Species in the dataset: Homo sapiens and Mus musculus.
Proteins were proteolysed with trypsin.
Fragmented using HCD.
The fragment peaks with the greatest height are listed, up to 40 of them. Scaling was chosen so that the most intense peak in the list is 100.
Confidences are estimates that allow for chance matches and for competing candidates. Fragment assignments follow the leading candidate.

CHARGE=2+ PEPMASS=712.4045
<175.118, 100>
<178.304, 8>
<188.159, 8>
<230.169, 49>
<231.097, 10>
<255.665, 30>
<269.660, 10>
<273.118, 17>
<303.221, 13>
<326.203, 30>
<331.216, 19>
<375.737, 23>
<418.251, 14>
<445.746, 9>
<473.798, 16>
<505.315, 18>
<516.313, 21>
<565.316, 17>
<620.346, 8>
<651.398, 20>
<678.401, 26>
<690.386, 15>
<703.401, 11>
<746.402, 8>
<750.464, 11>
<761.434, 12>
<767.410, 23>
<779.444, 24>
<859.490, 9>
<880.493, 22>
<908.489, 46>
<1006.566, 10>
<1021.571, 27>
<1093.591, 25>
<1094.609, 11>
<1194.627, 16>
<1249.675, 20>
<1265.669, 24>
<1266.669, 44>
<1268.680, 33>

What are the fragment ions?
{"175.118": "y1 +R", "516.313": "y4 +LID", "746.402": "y6 +TE", "859.490": "y7 +L", "1006.566": "y8 +F", "1093.591": "y9 +S", "331.216": "b1 +[+229.1629]-T", "418.251": "b2 +S", "565.316": "b3 +F", "678.401": "b4 +L", "779.444": "b5 +T", "908.489": "b6 +E", "1021.571": "b7 +L", "1249.675": "b9 +ID", "273.118": "y2-NH3", "761.434": "b5-H2O", "303.221": "a1", "880.493": "a6", "703.401": "parent-H2O²⁺", "231.097": "int. TE", "230.169": "tag ion"}

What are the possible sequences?
[+229.1629]-TSFLTELIDR, secure, 99%

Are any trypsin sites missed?
No.

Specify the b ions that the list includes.
b1, b2, b3, b4, b5, b6, b7 and b9.

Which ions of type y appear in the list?
y1, y4, y6, y7, y8 and y9.

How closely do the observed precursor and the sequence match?
The deviation from the calculated m/z of 712.4033 is +1.6 ppm.